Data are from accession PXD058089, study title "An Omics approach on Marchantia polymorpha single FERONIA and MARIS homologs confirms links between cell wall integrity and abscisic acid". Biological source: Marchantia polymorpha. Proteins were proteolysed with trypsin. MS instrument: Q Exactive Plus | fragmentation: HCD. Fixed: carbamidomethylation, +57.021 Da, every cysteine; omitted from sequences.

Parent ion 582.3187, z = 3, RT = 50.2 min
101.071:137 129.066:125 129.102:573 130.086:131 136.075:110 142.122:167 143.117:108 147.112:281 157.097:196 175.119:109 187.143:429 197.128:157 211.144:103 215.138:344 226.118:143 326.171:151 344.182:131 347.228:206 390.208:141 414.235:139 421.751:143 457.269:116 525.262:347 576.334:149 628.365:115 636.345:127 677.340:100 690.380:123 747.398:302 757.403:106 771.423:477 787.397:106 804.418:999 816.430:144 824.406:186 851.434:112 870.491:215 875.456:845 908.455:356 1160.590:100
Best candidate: LTELKDAVAGGNTQSIK (confidence 0.99)
PTMs: none
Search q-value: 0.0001
Protein match: Uncharacterized protein (AXG93_1616s1000, A0A176WR98)
Location: 638-654
Species: Marchantia polymorpha
Identified fragments: Imm-Q (101.07) | AG internal (129.07) | y1-H2O (129.10) | y1-NH3 (130.09) | y1 (147.11) | a2 (187.14) | b2-H2O (197.13) | b2 (215.14) | b3-H2O (326.17) | b3 (344.18) | y3 (347.23) | KDAV internal (414.24) | b4 (457.27) | y5 (576.33) | y6 (690.38) | y7 (747.40) | b7 (771.42) | y8-NH3 (787.40) | y8 (804.42) | y16 2+ (816.43) | b8 (870.49) | y9 (875.46) | y12 (1160.59)